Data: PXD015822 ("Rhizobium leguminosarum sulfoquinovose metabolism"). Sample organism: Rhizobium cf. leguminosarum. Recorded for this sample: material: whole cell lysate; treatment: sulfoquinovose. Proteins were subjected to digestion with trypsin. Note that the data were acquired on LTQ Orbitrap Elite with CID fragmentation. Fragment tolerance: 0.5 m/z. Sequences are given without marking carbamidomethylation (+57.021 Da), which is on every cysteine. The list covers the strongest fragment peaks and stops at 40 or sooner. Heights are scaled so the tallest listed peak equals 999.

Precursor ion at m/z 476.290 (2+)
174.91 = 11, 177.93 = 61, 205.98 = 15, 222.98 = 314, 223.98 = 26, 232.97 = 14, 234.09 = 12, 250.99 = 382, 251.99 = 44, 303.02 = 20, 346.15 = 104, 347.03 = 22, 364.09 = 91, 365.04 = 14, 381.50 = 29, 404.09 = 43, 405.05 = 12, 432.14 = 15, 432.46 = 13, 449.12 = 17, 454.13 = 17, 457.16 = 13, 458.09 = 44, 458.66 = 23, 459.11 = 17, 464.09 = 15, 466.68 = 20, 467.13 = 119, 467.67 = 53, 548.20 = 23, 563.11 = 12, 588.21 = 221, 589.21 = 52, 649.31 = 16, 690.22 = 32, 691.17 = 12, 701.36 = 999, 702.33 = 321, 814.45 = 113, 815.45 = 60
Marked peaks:
  303.02 y3+
  404.09 y4+
  588.21 y6+
  701.36 y7+
  814.45 y8+
  250.99 b2+
  364.09 b3+
  548.20 b5+
  649.31 b6+
  458.09 y5-NH3+
  346.15 b3-H2O+
  222.98 a2+
  467.13 precursor-H2O++
  365.04 b3+ isotope
  405.05 y4+ isotope
  589.21 y6+ isotope
  702.33 y7+ isotope
  815.45 y8+ isotope
ID: HIIIATGAR, 99%
PTMs: none | Chemical formula: C42H74N14O11 | Calculated monoisotopic mass: 950.5661 Da | Matched intensity: 86% | Cleavages seen: 5 of 8 | Precursor neutral mass: 950.565 Da